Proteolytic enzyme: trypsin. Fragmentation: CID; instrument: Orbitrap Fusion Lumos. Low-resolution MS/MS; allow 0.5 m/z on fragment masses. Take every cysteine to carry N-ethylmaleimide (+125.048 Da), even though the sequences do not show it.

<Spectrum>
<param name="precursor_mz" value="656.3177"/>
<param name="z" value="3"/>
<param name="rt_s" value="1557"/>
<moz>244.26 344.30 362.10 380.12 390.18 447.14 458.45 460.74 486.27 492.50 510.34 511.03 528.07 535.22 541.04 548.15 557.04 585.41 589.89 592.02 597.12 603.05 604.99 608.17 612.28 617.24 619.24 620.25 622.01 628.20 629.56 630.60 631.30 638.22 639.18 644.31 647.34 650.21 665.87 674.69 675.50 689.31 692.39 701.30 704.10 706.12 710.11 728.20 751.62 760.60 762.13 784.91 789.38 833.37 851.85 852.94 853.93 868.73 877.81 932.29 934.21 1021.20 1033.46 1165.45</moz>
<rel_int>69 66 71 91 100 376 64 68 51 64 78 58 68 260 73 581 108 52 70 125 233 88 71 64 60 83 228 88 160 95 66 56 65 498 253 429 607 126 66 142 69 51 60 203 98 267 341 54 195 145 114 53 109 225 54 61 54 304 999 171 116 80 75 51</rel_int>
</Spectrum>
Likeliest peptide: VLGQLHGGPSSCSATGTNR
Reliability: 98%
PTMs: only the fixed ones | Calculated monoisotopic mass: 1965.9327 Da | Mass error: -0.7 ppm | Bonds covered: 10 of 18 | Protein: Protease 1 (P15636) | Protein positions: 410-428
Labelled peaks: 877.81: y17++ | 548.15: y5 | 447.14: y4 | 710.11: b14++ | 868.73: y17-H2O++ | 706.12: y7 | 619.24: y6 | 701.30: b14-H2O++ | 751.62: b15-H2O++ | 760.60: b15++ | 674.69: b13++ | 650.21: prec-H2O+++ | 934.21: y8 | 762.13: b8 | 789.38: b16++ | 390.18: y3 | 380.12: b4-H2O | 603.05: y11++ | 620.25: y6 M+1 | 1021.20: y9 | 1033.46: b11 | 486.27: y14+++